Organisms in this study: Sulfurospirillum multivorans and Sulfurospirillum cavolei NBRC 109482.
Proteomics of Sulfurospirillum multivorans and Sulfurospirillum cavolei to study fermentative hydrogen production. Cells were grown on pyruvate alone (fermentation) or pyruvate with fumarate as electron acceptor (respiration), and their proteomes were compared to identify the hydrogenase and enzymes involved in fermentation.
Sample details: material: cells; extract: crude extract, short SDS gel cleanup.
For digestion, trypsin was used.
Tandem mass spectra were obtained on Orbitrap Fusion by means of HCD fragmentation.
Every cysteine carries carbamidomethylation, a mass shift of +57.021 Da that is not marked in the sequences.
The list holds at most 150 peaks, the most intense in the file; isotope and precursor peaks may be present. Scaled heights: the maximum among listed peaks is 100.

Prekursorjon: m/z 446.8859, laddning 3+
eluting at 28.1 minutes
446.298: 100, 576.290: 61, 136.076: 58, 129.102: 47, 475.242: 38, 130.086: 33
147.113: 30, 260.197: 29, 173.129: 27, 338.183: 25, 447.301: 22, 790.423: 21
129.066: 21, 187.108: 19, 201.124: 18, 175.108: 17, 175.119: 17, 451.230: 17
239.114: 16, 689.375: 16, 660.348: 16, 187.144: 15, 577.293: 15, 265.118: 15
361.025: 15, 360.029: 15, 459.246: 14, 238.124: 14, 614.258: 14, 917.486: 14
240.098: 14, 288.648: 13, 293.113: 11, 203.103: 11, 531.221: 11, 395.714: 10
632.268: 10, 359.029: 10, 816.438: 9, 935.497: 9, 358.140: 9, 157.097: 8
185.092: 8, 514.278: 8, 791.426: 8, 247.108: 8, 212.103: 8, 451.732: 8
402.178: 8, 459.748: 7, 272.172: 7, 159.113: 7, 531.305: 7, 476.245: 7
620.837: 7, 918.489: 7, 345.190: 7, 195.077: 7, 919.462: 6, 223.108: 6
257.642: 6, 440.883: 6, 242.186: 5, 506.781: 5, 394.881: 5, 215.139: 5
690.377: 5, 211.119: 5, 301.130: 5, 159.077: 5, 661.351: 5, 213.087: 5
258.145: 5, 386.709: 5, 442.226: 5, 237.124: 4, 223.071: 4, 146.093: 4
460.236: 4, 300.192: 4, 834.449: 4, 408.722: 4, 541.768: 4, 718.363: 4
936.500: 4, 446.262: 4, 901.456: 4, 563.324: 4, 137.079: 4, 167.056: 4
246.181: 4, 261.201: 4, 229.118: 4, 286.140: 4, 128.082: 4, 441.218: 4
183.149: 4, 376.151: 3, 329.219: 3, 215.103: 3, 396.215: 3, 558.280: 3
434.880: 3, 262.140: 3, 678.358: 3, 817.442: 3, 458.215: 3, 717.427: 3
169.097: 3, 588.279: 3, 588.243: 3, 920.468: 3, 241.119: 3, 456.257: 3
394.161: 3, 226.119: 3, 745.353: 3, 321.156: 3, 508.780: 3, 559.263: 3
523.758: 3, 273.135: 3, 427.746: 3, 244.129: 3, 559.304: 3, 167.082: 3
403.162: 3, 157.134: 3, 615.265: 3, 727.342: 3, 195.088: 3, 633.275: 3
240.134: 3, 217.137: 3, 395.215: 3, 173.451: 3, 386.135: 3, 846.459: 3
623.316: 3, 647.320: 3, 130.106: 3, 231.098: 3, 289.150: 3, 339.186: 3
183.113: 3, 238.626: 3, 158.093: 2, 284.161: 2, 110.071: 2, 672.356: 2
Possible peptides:
#1 QQYETLTHYR: 0.99
Formula: C59H87N17O19 | Theoretical neutral mass: 1337.6364 Da | Error: -0.4 ppm | Intensity explained: 36% | Protein: Ribonucleotide reductase of class III (Anaerobic), activating protein (nrdC, A0AA86DWZ0) | Residues: 132-141 | Organism: Sulfurospirillum multivorans | Precursor neutral mass: 1337.636 Da
Peaks accounted for: 175.119: y1; 338.183: y2; 475.242: y3; 238.124: y3^2+; 576.290: y4; 288.648: y4^2+; 689.375: y5; 345.190: y5^2+; 790.423: y6; 395.714: y6^2+; 919.462: y7; 460.236: y7^2+; 541.768: y8^2+; 158.093: y1-NH3; 321.156: y2-NH3; 458.215: y3-NH3; 558.280: y4-H2O; 559.263: y4-NH3; 386.709: y6-H2O^2+; 901.456: y7-H2O; 451.230: y7-H2O^2+; 239.114: b2-H2O; 240.098: b2-NH3; 402.178: b3-H2O; 403.162: b3-NH3; 531.221: b4-H2O; 632.268: b5-H2O; 745.353: b6-H2O; 440.883: precursor-H2O^3+; 376.151: int. YET-H2O; 394.161: int. YET; 110.071: H immonium; 136.076: Y immonium; 137.079: Y immonium 13C; 238.626: y3^2+ 13C; 289.150: y4^2+ 13C; 339.186: y2 13C; 396.215: y6^2+ 13C; 441.218: precursor-H2O^3+ 13C; 451.732: y7-H2O^2+ 13C; 476.245: y3 13C; 577.293: y4 13C; 633.275: b5-H2O 13C; 690.377: y5 13C; 791.426: y6 13C; 920.468: y7 13C